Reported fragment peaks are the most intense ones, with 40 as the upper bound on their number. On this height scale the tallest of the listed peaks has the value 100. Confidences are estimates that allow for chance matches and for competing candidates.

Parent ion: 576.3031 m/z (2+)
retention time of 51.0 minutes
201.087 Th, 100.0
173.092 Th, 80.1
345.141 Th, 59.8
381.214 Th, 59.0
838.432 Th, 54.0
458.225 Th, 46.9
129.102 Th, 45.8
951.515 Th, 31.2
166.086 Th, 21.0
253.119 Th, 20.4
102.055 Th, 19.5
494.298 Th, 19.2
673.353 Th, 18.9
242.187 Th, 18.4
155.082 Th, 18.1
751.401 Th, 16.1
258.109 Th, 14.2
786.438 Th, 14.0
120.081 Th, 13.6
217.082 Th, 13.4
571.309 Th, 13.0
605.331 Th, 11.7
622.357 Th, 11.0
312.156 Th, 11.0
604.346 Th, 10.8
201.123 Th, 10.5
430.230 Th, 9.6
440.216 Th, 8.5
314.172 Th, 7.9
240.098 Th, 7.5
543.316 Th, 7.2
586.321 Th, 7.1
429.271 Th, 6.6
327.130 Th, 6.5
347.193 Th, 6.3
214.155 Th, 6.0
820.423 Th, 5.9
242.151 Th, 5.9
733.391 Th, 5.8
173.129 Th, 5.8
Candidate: AELSEQIKSF (99%)
Elemental formula: C51H82N12O18
Error: +4.0 ppm
Explained intensity: 80%
Cleavages seen: 8 of 9
Protein match: Transport and Golgi organization protein 1 homolog (MIA3, Q5JRA6)
Taxon: Homo sapiens
Order taken from the database: A1-E2
Interpreted peaks: 102.055 -> Imm-E, 120.081 -> Imm-F, 166.086 -> y1, 173.092 -> a2, 173.129 -> int. LS-CO, 201.087 -> b2, 201.123 -> int. LS, 214.155 -> int. QI-CO, 217.082 -> int. SE, 240.098 -> int. EQ-H2O, 242.151 -> int. QI, 242.187 -> int. IK, 253.119 -> y2, 258.109 -> int. EQ, 314.172 -> b3, 327.130 -> int. SEQ-H2O, 345.141 -> int. SEQ, 381.214 -> y3, 458.225 -> int. LSEQ, 494.298 -> y4, 604.346 -> y5-H2O, 605.331 -> y5-NH3, 622.357 -> y5, 733.391 -> y6-H2O, 751.401 -> y6, 820.423 -> y7-H2O, 838.432 -> y7, 951.515 -> y8

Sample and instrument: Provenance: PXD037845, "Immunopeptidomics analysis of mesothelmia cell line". Material from Homo sapiens was analysed. Measurement was carried out with no protease digestion. Spectra from Orbitrap Fusion.